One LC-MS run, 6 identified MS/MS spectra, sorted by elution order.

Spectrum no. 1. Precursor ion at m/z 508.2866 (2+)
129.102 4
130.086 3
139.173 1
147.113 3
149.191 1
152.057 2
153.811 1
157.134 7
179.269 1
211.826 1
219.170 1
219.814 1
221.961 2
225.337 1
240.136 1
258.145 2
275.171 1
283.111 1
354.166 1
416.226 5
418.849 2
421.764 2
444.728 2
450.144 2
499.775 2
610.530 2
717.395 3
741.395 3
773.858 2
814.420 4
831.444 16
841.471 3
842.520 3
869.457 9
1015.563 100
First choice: AINSRQAQK (0.98)
Protein's organism: Homo sapiens
Interpreted peaks:
129.102 4 y1-18
130.086 3 y1-17
139.173 1 ?
147.113 3 y1
149.191 1 ?
152.057 2 ?
153.811 1 ?
157.134 7 a2
179.269 1 ?
211.826 1 ?
219.170 1 ?
219.814 1 ?
221.961 2 ?
225.337 1 ?
240.136 1 ?
258.145 2 y2-17
275.171 1 y2
283.111 1 ?
354.166 1 ?
416.226 5 y7^2
418.849 2 ?
421.764 2 ?
444.728 2 ?
450.144 2 ?
499.775 2 precursor-17^2
610.530 2 ?
717.395 3 y6
741.395 3 b7
773.858 2 ?
814.420 4 y7-17
831.444 16 y7
841.471 3 ?
842.520 3 ?
869.457 9 b8
1015.563 100 precursor

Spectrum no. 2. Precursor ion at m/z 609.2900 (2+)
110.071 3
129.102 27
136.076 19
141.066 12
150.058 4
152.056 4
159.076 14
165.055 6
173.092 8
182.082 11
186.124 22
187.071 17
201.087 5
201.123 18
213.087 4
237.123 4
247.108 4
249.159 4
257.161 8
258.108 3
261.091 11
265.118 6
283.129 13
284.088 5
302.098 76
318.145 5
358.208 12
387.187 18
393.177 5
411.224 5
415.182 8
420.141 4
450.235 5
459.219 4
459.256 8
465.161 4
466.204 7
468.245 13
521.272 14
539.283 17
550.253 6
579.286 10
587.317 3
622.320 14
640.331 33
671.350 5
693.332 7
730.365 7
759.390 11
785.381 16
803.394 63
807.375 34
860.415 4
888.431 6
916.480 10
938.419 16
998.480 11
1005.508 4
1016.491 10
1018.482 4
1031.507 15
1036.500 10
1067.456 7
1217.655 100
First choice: GEDIYTAGKTY (0.99)
Protein's organism: Homo sapiens
Interpreted peaks:
110.071 3 ?
129.102 27 ?
136.076 19 Y immonium
141.066 12 ?
150.058 4 ?
152.056 4 ?
159.076 14 a2
165.055 6 ?
173.092 8 TA internal
182.082 11 y1
186.124 22 GK internal
187.071 17 b2
201.087 5 ?
201.123 18 ?
213.087 4 ?
237.123 4 ?
247.108 4 ?
249.159 4 ?
257.161 8 AGK internal
258.108 3 ?
261.091 11 ?
265.118 6 y2-18
283.129 13 y2
284.088 5 b3-18
302.098 76 b3
318.145 5 ?
358.208 12 TAGK internal
387.187 18 a4
393.177 5 YTAG internal
411.224 5 y3
415.182 8 b4
420.141 4 ?
450.235 5 y4-18
459.219 4 b9-18^2
459.256 8 ?
465.161 4 ?
466.204 7 ?
468.245 13 y4
521.272 14 y5-18
539.283 17 y5
550.253 6 ?
579.286 10 ?
587.317 3 ?
622.320 14 y6-18
640.331 33 y6
671.350 5 ?
693.332 7 ?
730.365 7 ?
759.390 11 ?
785.381 16 y7-18
803.394 63 y7
807.375 34 ?
860.415 4 ?
888.431 6 ?
916.480 10 y8
938.419 16 ?
998.480 11 ?
1005.508 4 ?
1016.491 10 ?
1018.482 4 b10-18
1031.507 15 y9
1036.500 10 b10
1067.456 7 ?
1217.655 100 ?

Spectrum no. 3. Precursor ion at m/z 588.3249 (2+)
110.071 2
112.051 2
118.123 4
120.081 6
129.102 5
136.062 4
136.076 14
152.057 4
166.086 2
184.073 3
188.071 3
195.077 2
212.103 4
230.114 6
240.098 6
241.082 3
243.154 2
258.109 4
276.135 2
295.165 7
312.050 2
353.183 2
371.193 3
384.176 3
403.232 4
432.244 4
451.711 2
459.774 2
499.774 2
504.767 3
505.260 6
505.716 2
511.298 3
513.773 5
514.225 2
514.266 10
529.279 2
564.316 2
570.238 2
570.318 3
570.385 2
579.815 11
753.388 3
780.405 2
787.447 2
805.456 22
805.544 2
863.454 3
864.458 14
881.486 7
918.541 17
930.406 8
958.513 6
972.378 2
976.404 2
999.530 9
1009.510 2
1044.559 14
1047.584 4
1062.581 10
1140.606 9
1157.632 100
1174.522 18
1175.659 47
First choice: QELPREKYL (0.99)
Interpreted peaks:
110.071 2 ?
112.051 2 ?
118.123 4 ?
120.081 6 ?
129.102 5 ?
136.062 4 ?
136.076 14 Y immonium
152.057 4 ?
166.086 2 ?
184.073 3 ?
188.071 3 ?
195.077 2 ?
212.103 4 ?
230.114 6 a2
240.098 6 b2-18
241.082 3 b2-17
243.154 2 ?
258.109 4 b2
276.135 2 ?
295.165 7 y2
312.050 2 ?
353.183 2 b3-18
371.193 3 b3
384.176 3 ?
403.232 4 y6^2
432.244 4 b7-18^2
451.711 2 ?
459.774 2 y7^2
499.774 2 ?
504.767 3 ?
505.260 6 ?
505.716 2 ?
511.298 3 PREK internal
513.773 5 b8-18^2
514.225 2 ?
514.266 10 b8-17^2
529.279 2 ?
564.316 2 ?
570.238 2 ?
570.318 3 ?
570.385 2 ?
579.815 11 precursor-17^2
753.388 3 b6
780.405 2 ?
787.447 2 y6-18
805.456 22 y6
805.544 2 ?
863.454 3 ?
864.458 14 b7-17
881.486 7 b7
918.541 17 y7
930.406 8 ?
958.513 6 ?
972.378 2 ?
976.404 2 ?
999.530 9 ?
1009.510 2 ?
1044.559 14 ?
1047.584 4 y8
1062.581 10 ?
1140.606 9 ?
1157.632 100 ?
1174.522 18 ?
1175.659 47 ?

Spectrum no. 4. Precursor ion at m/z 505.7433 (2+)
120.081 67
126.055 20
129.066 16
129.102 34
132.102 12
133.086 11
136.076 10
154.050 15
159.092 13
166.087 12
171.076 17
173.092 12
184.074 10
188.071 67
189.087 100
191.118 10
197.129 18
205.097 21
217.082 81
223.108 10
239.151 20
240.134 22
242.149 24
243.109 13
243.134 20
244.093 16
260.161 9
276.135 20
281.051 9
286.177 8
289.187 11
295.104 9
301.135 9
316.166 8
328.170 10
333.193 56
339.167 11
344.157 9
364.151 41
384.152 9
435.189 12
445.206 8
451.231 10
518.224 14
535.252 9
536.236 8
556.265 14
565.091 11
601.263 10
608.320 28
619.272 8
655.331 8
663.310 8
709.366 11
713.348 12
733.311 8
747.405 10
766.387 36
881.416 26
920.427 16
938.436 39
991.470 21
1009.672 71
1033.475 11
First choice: SEFATTNQI (0.99)
Protein's organism: Homo sapiens
Interpreted peaks:
120.081 67 F immonium
126.055 20 ?
129.066 16 ?
129.102 34 ?
132.102 12 y1
133.086 11 ?
136.076 10 ?
154.050 15 ?
159.092 13 ?
166.087 12 ?
171.076 17 ?
173.092 12 ?
184.074 10 ?
188.071 67 ?
189.087 100 a2
191.118 10 ?
197.129 18 ?
205.097 21 ?
217.082 81 b2
223.108 10 ?
239.151 20 ?
240.134 22 ?
242.149 24 y2-18
243.109 13 ?
243.134 20 y2-17
244.093 16 ?
260.161 9 y2
276.135 20 ?
281.051 9 ?
286.177 8 ?
289.187 11 ?
295.104 9 ?
301.135 9 ?
316.166 8 ?
328.170 10 ?
333.193 56 ?
339.167 11 ?
344.157 9 TNQ internal
364.151 41 b3
384.152 9 ?
435.189 12 b4
445.206 8 TTNQ internal
451.231 10 ?
518.224 14 b5-18
535.252 9 ?
536.236 8 b5
556.265 14 ?
565.091 11 ?
601.263 10 ?
608.320 28 ?
619.272 8 b6-18
655.331 8 ?
663.310 8 ?
709.366 11 ?
713.348 12 ?
733.311 8 b7-18
747.405 10 ?
766.387 36 ?
881.416 26 ?
920.427 16 ?
938.436 39 ?
991.470 21 ?
1009.672 71 ?
1033.475 11 ?

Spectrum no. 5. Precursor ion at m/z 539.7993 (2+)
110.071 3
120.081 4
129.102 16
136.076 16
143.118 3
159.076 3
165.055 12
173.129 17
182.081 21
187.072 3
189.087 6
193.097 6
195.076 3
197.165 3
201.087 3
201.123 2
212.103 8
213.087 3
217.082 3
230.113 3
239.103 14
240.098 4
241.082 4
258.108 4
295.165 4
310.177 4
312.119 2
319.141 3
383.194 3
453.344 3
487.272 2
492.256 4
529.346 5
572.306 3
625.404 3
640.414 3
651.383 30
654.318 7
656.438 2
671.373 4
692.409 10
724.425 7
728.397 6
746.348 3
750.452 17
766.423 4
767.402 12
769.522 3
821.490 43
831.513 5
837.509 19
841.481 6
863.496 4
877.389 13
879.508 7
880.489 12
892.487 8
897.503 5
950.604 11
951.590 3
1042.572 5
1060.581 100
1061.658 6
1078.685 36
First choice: QEAVSRILY (0.99)
Protein's organism: Homo sapiens
Interpreted peaks:
110.071 3 ?
120.081 4 ?
129.102 16 ?
136.076 16 Y immonium
143.118 3 ?
159.076 3 ?
165.055 12 ?
173.129 17 ?
182.081 21 y1
187.072 3 ?
189.087 6 ?
193.097 6 ?
195.076 3 ?
197.165 3 ?
201.087 3 ?
201.123 2 ?
212.103 8 ?
213.087 3 ?
217.082 3 ?
230.113 3 a2
239.103 14 ?
240.098 4 b2-18
241.082 4 b2-17
258.108 4 b2
295.165 4 y2
310.177 4 ?
312.119 2 b3-17
319.141 3 ?
383.194 3 ?
453.344 3 ?
487.272 2 ?
492.256 4 ?
529.346 5 ?
572.306 3 ?
625.404 3 ?
640.414 3 ?
651.383 30 y5
654.318 7 b6-17
656.438 2 ?
671.373 4 ?
692.409 10 ?
724.425 7 ?
728.397 6 ?
746.348 3 ?
750.452 17 y6
766.423 4 b7-18
767.402 12 b7-17
769.522 3 ?
821.490 43 y7
831.513 5 ?
837.509 19 ?
841.481 6 ?
863.496 4 ?
877.389 13 ?
879.508 7 b8-18
880.489 12 b8-17
892.487 8 ?
897.503 5 ?
950.604 11 ?
951.590 3 ?
1042.572 5 ?
1060.581 100 ?
1061.658 6 ?
1078.685 36 ?
Probably mixed in: SENKIVGIGY (2+, m/z 540.29): b2 217.082, y2 239.103, b5 572.306, b6 671.373, b7 728.397, b8 841.481, y8 863.496

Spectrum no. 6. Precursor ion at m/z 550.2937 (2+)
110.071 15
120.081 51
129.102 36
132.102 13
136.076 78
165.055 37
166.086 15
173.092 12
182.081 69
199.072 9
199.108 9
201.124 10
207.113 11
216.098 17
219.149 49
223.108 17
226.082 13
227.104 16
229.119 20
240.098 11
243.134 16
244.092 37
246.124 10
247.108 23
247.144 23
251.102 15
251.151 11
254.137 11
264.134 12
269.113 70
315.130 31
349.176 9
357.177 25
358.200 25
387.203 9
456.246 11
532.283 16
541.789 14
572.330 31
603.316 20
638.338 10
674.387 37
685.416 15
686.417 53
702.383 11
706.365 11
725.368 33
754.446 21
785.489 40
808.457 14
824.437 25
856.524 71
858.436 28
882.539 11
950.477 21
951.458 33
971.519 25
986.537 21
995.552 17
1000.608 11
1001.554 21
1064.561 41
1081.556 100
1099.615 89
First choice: QYLLHSPEL (0.98)
Protein's organism: Homo sapiens
Interpreted peaks:
110.071 15 H immonium
120.081 51 ?
129.102 36 ?
132.102 13 y1
136.076 78 Y immonium
165.055 37 ?
166.086 15 ?
173.092 12 ?
182.081 69 ?
199.072 9 ?
199.108 9 ?
201.124 10 ?
207.113 11 ?
216.098 17 ?
219.149 49 ?
223.108 17 ?
226.082 13 ?
227.104 16 ?
229.119 20 ?
240.098 11 ?
243.134 16 y2-18
244.092 37 ?
246.124 10 ?
247.108 23 ?
247.144 23 ?
251.102 15 ?
251.151 11 ?
254.137 11 ?
264.134 12 a2
269.113 70 ?
315.130 31 ?
349.176 9 ?
357.177 25 ?
358.200 25 y3
387.203 9 b3-18
456.246 11 ?
532.283 16 ?
541.789 14 precursor-17^2
572.330 31 ?
603.316 20 ?
638.338 10 b5-17
674.387 37 ?
685.416 15 ?
686.417 53 ?
702.383 11 ?
706.365 11 ?
725.368 33 b6-17
754.446 21 ?
785.489 40 ?
808.457 14 y7
824.437 25 ?
856.524 71 ?
858.436 28 ?
882.539 11 ?
950.477 21 b8-18
951.458 33 b8-17
971.519 25 y8
986.537 21 ?
995.552 17 ?
1000.608 11 ?
1001.554 21 ?
1064.561 41 ?
1081.556 100 ?
1099.615 89 ?

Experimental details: The biological source of the sample is Homo sapiens. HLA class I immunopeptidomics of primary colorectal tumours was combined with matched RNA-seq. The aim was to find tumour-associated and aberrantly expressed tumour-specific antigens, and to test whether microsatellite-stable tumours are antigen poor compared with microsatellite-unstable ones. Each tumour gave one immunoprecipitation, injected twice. Experimental condition: material: primary tumor tissue (sigmoid colon); clinical group: colon adenocarcinoma; extract: HLA class I peptides (W6/32 immunoprecipitation). The analysis was done without digesting the sample with a protease. Source instrument: Orbitrap Ascend.